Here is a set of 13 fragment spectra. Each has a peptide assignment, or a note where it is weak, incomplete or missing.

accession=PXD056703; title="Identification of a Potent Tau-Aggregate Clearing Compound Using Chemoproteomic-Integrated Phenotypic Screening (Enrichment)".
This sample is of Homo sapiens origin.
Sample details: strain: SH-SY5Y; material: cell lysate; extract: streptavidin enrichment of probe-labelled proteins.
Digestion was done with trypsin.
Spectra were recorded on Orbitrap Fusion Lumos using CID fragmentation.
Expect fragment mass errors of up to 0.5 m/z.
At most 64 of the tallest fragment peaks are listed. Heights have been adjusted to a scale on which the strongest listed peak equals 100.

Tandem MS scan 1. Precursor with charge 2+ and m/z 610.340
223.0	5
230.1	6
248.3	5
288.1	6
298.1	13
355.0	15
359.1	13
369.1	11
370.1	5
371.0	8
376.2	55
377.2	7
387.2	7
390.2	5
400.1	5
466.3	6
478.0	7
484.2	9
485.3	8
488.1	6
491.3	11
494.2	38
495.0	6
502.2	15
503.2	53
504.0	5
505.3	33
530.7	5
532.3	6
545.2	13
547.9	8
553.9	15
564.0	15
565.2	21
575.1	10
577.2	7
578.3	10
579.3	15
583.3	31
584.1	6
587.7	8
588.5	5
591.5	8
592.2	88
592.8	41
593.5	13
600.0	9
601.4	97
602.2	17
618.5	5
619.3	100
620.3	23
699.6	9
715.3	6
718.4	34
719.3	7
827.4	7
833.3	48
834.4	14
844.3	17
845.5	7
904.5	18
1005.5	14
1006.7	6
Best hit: ITTADVNEK(tmt)
Assignment confidence: 0.99
Elemental formula: C49[13C]4H91N12[15N]O19
Intensity explained: 58%
Peak assignments:
288.1: a3
298.1: b3-H2O
369.1: b4-H2O
376.2: y1
377.2: y1 13C
387.2: b4
484.2: b5-H2O
502.2: b5
503.2: y7^2
505.3: y2
553.9: y8^2
583.3: b6-H2O
584.1: b6-H2O 13C
601.4: precursor-H2O^2
619.3: y3
620.3: y3 13C
715.3: b7
718.4: y4
719.3: y4 13C
827.4: b8-NH3
833.3: y5
834.4: y5 13C
844.3: b8
904.5: y6
1005.5: y7
1006.7: y7 13C

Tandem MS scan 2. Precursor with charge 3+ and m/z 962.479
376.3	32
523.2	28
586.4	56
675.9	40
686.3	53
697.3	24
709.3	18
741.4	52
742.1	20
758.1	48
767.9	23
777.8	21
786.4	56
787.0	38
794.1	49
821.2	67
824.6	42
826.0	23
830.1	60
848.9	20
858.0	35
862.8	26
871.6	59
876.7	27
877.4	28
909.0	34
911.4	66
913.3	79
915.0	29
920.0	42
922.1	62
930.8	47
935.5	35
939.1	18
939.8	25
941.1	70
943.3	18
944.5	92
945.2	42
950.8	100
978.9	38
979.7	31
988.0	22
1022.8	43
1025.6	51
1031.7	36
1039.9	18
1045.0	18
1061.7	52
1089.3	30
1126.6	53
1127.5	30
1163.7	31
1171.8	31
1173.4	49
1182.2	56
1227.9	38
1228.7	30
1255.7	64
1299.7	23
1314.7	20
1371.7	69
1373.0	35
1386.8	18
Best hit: K(tmt)IAELEEEQSQGSTTNSDWM(ox)K(tmt)
Assignment confidence: 0.60
Alternatives: (tmt)-KIAELEEEQSQGSTTNSDWM(ox)K(tmt) [0.40]
The doubt is over which residue is modified.
Peak assignments (best match):
376.3: y1
523.2: y2
586.4: b8^2
686.3: y10^2
709.3: y3
758.1: b11^2
777.8: b12-H2O^2 or b12-NH3^2
786.4: b12^2
794.1: y12^2
824.6: y4
830.1: b13^2
848.9: y13-H2O^2
858.0: y13^2
911.4: y5
930.8: b15^2
988.0: b16^2
1025.6: y6
1031.7: b17^2
1089.3: b18^2
1126.6: y7
1127.5: y7 13C
1171.8: b8
1182.2: b19^2
1227.9: y8
1228.7: y8 13C
1255.7: b20^2
1299.7: b9
1314.7: y9
1371.7: y10
1386.8: b10

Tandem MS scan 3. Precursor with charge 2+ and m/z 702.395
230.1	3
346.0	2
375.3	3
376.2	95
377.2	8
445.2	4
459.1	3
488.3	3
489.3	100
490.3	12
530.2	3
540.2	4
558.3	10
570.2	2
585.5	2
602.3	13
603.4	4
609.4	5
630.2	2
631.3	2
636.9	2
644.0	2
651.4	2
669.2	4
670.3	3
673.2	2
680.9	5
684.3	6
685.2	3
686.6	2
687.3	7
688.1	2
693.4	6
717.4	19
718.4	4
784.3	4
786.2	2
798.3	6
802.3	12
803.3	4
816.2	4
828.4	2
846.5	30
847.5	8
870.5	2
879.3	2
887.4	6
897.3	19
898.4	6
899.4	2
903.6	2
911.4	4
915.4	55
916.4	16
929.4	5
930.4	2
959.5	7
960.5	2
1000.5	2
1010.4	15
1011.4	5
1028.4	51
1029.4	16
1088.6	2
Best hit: VSEEIEDIIK(tmt)
Assignment confidence: 0.99
Elemental formula: C59[13C]4H107N12[15N]O22
Intensity explained: 87%
Peak assignments:
376.2: y1
377.2: y1 13C
445.2: b4
489.3: y2
490.3: y2 13C
530.2: a5
540.2: b5-H2O
558.3: b5
602.3: y3
603.4: y3 13C
609.4: y8^2
669.2: b6-H2O
687.3: b6
688.1: b6 13C
693.4: precursor-H2O^2
717.4: y4
718.4: y4 13C
784.3: b7-H2O
802.3: b7
803.3: b7 13C
828.4: y5-H2O
846.5: y5
847.5: y5 13C
897.3: b8-H2O
898.4: b8-H2O 13C
915.4: b8
916.4: b8 13C
959.5: y6
960.5: y6 13C
1010.4: b9-H2O
1011.4: b9-H2O 13C
1028.4: b9
1029.4: b9 13C
1088.6: y7

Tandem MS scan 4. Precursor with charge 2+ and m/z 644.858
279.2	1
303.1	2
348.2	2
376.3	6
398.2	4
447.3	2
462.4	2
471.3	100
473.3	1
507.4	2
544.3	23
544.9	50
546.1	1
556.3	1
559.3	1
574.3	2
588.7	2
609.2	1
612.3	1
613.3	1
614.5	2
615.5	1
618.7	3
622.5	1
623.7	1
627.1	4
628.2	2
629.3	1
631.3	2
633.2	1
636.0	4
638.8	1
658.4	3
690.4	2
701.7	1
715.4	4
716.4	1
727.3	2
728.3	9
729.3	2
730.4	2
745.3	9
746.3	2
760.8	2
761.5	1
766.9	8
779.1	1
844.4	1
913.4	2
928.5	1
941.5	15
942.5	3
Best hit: SLFPEGNPAK(tmt)
Assignment confidence: 0.99
Elemental formula: C56[13C]4H94N13[15N]O17
Intensity explained: 77%
Peak assignments:
376.3: y1
471.3: y7^2
544.3: y3
544.9: y8^2
636.0: precursor-H2O^2
658.4: y4
715.4: y5
716.4: y5 13C
728.3: b7-NH3
729.3: b7-NH3 13C
745.3: b7
746.3: b7 13C
941.5: y7
942.5: y7 13C

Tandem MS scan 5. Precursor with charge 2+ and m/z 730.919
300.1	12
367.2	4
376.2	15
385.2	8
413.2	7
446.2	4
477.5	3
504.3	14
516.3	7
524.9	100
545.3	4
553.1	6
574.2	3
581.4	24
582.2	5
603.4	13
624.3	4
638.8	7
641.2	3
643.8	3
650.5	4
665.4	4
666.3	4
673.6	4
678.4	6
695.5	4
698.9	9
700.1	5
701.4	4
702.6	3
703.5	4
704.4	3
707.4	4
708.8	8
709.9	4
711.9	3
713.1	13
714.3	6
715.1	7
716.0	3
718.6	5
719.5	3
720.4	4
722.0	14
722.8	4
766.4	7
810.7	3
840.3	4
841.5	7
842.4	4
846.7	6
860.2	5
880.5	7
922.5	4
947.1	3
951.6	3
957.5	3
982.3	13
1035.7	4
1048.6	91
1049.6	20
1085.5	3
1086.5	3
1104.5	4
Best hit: EGIIPANYVQK(tmt)
Assignment confidence: 0.99
Elemental formula: C64[13C]4H110N15[15N]O19
Intensity explained: 64%
Peak assignments:
300.1: b3
376.2: y1
385.2: a4
413.2: b4
504.3: y2
524.9: y7^2
581.4: b6 or y8^2
603.4: y3
678.4: b7-NH3
722.0: precursor-H2O^2
766.4: y4
840.3: b8-H2O
841.5: b8-NH3
842.4: b8-NH3 13C
880.5: y5
951.6: y6
957.5: b9
1048.6: y7
1049.6: y7 13C
1085.5: b10

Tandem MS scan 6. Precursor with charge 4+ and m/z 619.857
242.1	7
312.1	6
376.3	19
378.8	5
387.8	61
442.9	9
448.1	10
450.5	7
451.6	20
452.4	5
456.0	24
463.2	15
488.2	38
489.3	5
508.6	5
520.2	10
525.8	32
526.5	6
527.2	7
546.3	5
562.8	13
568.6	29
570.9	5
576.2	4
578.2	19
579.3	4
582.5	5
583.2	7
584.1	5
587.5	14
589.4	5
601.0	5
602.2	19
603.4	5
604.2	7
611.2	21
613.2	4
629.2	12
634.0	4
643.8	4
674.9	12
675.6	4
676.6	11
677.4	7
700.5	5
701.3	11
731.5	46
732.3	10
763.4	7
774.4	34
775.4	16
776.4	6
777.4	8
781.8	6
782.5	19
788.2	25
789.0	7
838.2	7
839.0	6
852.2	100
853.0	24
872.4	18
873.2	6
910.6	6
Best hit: K(tmt)HNLGINNNNILQPVDSK(tmt)
Assignment confidence: 0.85
Elemental formula: C102[13C]8H184N30[15N]2O32
Intensity explained: 54%
Peak assignments:
376.3: y1
387.8: y5^2
451.6: y6^2
463.2: y2
488.2: b11^3
525.8: b12^3
568.6: b13^3
578.2: y3
579.3: y3 13C
674.9: b10^2
701.3: b17^3 or y17-H2O^3
731.5: b11^2
774.4: y5
775.4: y5 13C
788.2: b12^2
852.2: b13^2

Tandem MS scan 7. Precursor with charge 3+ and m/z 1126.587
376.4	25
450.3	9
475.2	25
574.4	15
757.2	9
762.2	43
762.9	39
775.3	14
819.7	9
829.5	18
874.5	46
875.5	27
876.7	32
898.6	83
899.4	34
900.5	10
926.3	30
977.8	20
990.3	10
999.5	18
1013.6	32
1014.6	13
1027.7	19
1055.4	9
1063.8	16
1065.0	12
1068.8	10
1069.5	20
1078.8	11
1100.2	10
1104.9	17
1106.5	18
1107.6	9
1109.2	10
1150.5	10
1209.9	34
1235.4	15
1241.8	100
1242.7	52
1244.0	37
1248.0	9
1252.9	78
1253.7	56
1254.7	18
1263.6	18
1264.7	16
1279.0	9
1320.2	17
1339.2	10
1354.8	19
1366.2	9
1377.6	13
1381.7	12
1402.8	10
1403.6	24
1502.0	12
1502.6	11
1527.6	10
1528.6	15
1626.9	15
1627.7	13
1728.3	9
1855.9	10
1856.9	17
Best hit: DAFLEQAVSYQQFVDNPAIIDDPNLVVK(tmt)
Assignment confidence: 0.99
Elemental formula: C151[13C]4H238N35[15N]O48
Intensity explained: 58%
Peak assignments:
376.4: y1
475.2: y2
574.4: y3
757.2: b7-H2O
762.2: y12^2
775.3: b7
874.5: b8
875.5: b8 13C
876.7: y14^2
898.6: y6
899.4: y6 13C
926.3: y15^2
999.5: y16^2
1013.6: y7
1014.6: y7 13C
1063.8: y17^2
1068.8: b19^2
1106.5: b10-H2O
1107.6: b10-H2O 13C
1241.8: y9
1242.7: y9 13C
1252.9: y20^2
1354.8: y10
1402.8: b25^2
1502.0: b27^2
1527.6: b13
1626.9: b14
1627.7: b14 13C
1855.9: b16

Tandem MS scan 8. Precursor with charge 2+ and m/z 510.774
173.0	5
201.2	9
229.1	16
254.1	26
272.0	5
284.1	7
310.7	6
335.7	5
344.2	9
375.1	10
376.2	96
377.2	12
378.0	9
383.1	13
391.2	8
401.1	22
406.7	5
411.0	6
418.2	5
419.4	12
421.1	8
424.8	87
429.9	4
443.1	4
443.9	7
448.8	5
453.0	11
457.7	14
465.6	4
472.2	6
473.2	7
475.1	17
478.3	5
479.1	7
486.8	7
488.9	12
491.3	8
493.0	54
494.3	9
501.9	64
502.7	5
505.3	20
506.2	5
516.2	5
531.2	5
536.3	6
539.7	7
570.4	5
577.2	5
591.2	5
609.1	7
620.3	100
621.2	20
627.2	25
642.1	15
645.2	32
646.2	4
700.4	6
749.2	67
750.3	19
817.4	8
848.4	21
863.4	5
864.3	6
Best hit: ATVEDEK(tmt)
Assignment confidence: 0.99
Elemental formula: C40[13C]4H74N9[15N]O17
Intensity explained: 66%
Peak assignments:
173.0: b2
254.1: b3-H2O
272.0: b3
375.1: y4^2
376.2: y1
377.2: y1 13C
383.1: b4-H2O
401.1: b4
424.8: y5^2
475.1: y6^2
501.9: precursor-H2O^2
505.3: y2
506.2: y2 13C
516.2: b5
620.3: y3
621.2: y3 13C
627.2: b6-H2O
645.2: b6
646.2: b6 13C
749.2: y4
750.3: y4 13C
848.4: y5

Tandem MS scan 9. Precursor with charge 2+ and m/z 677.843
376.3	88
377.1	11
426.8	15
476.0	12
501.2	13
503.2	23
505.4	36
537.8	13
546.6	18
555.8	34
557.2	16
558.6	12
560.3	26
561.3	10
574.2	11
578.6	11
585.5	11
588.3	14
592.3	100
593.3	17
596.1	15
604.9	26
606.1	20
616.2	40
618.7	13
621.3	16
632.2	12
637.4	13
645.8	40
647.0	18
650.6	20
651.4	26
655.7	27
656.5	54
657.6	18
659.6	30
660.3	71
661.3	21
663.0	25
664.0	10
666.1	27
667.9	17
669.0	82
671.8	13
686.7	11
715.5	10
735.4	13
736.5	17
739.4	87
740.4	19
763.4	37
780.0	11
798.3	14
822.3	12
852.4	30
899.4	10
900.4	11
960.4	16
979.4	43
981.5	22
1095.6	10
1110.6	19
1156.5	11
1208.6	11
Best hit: LMEEIM(ox)SEK(tmt)
Assignment confidence: 0.99
Elemental formula: C54[13C]4H100N11[15N]O20S2
Intensity explained: 48%
Peak assignments:
376.3: y1
377.1: y1 13C
426.8: y5^2
503.2: b4
505.4: y2
555.8: y7^2
588.3: a5
592.3: y3
593.3: y3 13C
616.2: b5
621.3: y8^2
669.0: precursor-H2O^2
735.4: a6
739.4: y4
740.4: y4 13C
763.4: b6
852.4: y5
979.4: b8
981.5: y6
1110.6: y7

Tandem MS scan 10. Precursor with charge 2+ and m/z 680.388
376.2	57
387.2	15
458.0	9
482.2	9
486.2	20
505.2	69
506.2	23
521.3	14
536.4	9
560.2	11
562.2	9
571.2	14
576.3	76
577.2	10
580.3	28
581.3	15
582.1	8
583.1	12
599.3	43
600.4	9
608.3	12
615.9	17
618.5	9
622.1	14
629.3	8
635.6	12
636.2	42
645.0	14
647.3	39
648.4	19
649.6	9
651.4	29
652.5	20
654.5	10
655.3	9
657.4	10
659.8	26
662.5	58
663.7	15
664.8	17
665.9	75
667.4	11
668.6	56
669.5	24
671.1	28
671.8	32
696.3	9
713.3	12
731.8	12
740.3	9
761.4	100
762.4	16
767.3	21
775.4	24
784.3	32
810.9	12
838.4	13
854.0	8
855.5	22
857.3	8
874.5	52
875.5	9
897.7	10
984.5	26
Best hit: VTADVINAAEK(tmt)
Assignment confidence: 0.99
Elemental formula: C56[13C]4H103N14[15N]O20
Intensity explained: 48%
Peak assignments:
376.2: y1
387.2: b4
486.2: b5
505.2: y2
506.2: y2 13C
576.3: y3
577.2: y3 13C
580.3: y9^2
599.3: b6
600.4: b6 13C
629.3: y4-H2O
647.3: y4
648.4: y4 13C
696.3: b7-NH3
713.3: b7
761.4: y5
762.4: y5 13C
784.3: b8
838.4: b9-NH3
855.5: b9
874.5: y6
875.5: y6 13C
984.5: b10

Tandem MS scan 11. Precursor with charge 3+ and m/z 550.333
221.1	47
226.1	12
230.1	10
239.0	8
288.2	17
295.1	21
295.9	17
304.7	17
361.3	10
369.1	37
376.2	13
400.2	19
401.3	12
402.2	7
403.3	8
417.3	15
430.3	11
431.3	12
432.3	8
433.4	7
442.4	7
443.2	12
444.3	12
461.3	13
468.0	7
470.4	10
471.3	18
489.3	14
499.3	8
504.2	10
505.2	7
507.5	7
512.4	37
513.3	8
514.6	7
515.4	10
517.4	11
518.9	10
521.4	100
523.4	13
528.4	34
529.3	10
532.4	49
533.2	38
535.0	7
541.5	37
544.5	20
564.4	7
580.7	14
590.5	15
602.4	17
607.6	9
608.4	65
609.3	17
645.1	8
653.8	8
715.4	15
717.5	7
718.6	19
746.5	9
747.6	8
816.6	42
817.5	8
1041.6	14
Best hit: K(tmt)IHPQTIIAGWR
Assignment confidence: 0.75
Alternatives: (tmt)-KIHPQTIIAGWR [0.10]
The doubt is over which residue is modified.
Peak assignments (best match):
304.7: b3^2
361.3: y2
417.3: b5^2
468.0: b6^2
471.3: b2
489.3: y4
512.4: y9-H2O^2
515.4: b7-H2O^2
521.4: y9^2
544.5: precursor-H2O^3
602.4: y5
607.6: b9-H2O^2
608.4: b3
609.3: b3 13C
645.1: b10^2
715.4: y6
816.6: y7
817.5: y7 13C
1041.6: y9

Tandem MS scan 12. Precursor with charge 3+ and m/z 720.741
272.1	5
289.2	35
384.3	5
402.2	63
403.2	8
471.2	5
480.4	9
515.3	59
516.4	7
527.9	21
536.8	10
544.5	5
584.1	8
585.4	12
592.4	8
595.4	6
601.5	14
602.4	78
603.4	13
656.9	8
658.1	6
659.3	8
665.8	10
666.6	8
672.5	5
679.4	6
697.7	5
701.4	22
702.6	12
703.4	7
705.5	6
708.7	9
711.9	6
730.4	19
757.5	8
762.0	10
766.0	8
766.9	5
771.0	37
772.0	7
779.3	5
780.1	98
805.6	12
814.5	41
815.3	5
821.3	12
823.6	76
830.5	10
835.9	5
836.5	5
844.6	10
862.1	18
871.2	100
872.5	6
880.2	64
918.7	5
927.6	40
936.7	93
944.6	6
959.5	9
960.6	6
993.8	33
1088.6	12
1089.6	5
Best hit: K(tmt)NSLISSLEEEVSILNR
Assignment confidence: 0.98
Elemental formula: C90[13C]4H163N24[15N]O32
Intensity explained: 84%
Peak assignments:
272.1: y2-NH3
289.2: y2
384.3: y3-H2O
402.2: y3
403.2: y3 13C
480.4: y8^2 or b7^2
515.3: y4
516.4: y4 13C
527.9: b8-H2O^2
536.8: b8^2
585.4: y5-NH3
592.4: b9-H2O^2 or y10-H2O^2
601.5: y10^2 or b9^2
602.4: y5
603.4: y5 13C
656.9: b10-H2O^2
665.8: b10^2
672.5: b4
679.4: y12-H2O^2
701.4: y6
702.6: y6 13C
730.4: b11^2
757.5: a5
771.0: b12-H2O^2
780.1: b12^2
814.5: b13-H2O^2
823.6: b13^2
830.5: y7
871.2: b14-H2O^2
872.5: b6
880.2: b14^2
927.6: b15-H2O^2
936.7: b15^2
959.5: y8 or b7
993.8: b16^2
1088.6: y9
1089.6: y9 13C

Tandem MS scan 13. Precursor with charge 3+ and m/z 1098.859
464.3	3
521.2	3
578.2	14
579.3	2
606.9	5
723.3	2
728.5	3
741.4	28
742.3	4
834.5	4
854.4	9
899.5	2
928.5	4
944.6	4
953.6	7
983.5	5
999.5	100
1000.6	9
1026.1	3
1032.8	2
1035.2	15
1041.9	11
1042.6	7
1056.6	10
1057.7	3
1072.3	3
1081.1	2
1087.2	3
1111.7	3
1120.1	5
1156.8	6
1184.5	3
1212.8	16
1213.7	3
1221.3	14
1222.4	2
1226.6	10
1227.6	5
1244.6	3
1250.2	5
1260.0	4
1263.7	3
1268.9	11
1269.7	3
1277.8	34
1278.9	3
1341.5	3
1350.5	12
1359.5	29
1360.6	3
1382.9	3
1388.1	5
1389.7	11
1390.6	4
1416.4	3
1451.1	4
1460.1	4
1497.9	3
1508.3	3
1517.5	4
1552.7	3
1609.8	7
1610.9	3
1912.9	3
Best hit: K(tmt)AALDEAQGVGLDSTGYYDQEIYGGSDSR
Assignment confidence: 0.99
Elemental formula: C138[13C]4H217N36[15N]O53
Intensity explained: 65%
Peak assignments:
464.3: y4
521.2: y5
578.2: y6
579.3: y6 13C
606.9: b10^2
723.3: y7-H2O
728.5: b5
741.4: y7
742.3: y7 13C
834.5: b15-H2O^2
854.4: y8
899.5: y16^2
928.5: b7
944.6: b17-H2O^2
953.6: b17^2
983.5: y9
1026.1: b18-H2O^2
1035.2: b18^2
1041.9: y19^2
1056.6: b8
1057.7: b8 13C
1120.1: y21^2
1156.8: b20^2
1212.8: b10
1213.7: b10 13C
1221.3: b21^2
1226.6: y11
1227.6: y11 13C
1268.9: b22-H2O^2
1277.8: b22^2
1350.5: b23-H2O^2
1359.5: b23^2
1382.9: b12
1389.7: y12
1390.6: y12 13C
1416.4: b25^2
1497.9: b13
1508.3: b27-H2O^2
1552.7: y13
1609.8: y14
1610.9: y14 13C
1912.9: y17